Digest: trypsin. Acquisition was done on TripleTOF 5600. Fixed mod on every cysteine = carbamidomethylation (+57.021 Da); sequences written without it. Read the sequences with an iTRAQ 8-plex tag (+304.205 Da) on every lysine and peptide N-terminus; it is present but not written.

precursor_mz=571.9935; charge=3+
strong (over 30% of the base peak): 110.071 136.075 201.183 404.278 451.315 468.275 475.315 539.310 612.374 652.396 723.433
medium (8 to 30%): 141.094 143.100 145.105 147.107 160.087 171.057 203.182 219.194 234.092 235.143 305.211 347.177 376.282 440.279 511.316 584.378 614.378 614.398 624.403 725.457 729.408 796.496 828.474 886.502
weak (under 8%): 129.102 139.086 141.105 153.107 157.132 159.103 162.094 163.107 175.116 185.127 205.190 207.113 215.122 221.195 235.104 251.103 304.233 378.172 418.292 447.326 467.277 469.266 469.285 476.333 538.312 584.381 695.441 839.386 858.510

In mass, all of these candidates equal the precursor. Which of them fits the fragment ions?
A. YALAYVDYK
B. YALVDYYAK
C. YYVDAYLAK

Candidate A, YALAYVDYK.

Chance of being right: 0.99
Matched peaks: immonium Y = 136.075 | int. AL-CO = 157.132 | int. AL = 185.127 | cleaved tag = 305.211 | a1 = 440.279 | y1 = 451.315 | b1 = 468.275 | a2 = 511.316 | b2 = 539.310 | y2 = 614.378 | a3 = 624.403 | b3 = 652.396 | a4 = 695.441 | b4 = 723.433 | y3 = 729.408 | y4 = 828.474 | b5 = 886.502